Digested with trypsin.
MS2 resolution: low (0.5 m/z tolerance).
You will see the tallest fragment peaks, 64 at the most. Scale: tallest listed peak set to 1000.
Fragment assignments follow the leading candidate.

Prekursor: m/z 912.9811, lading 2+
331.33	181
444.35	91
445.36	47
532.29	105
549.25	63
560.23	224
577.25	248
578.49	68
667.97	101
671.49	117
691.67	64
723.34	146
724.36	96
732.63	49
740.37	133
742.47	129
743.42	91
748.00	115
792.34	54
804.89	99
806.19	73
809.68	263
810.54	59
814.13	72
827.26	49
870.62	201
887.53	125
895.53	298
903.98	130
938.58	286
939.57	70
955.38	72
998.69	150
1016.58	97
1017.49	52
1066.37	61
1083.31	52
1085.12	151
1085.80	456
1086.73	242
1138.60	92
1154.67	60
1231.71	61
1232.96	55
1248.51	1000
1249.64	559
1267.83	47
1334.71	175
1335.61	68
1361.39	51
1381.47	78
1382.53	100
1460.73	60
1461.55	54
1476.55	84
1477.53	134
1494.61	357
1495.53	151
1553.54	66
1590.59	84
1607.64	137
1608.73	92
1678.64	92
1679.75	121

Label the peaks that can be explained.
y3 +LAK at 331.33; y4 +I at 444.35; y6 +NL at 671.49; y7 +A at 742.47; y8 +Q at 870.62; y9 +Q at 998.69; y10 +S at 1085.80; y11 +Y at 1248.51; b5 at 577.25; b6 +Y at 740.37; b7 +S at 827.26; b8 +Q at 955.38; b9 +Q at 1083.31; b10 +A at 1154.67; b12 +NL at 1381.47; b13 +I at 1494.61; b14 +L at 1607.64; b15 +A at 1678.64; y11-NH3 at 1231.71; b5-NH3 at 560.23; b6-NH3 at 723.34; b9-NH3 at 1066.37; a5 at 549.25; prec-H2O^2+ at 903.98; y10 isotope at 1086.73; y11 isotope at 1249.64; b13 isotope at 1495.53; b14 isotope at 1608.73

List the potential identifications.
1. YADNIYSQQANLILAK - 0.99

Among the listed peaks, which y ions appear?
y3, y4, y6, y7, y8, y9, y10 and y11.

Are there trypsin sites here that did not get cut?
None present.

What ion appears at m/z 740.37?
m/z 740.37 is b6: the first 6 residues (YADNIY), charge 1+.

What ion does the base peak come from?
Ion: y11. m/z: 1248.51. Corresponds to the last 11 residues (YSQQANLILAK), charge 1+.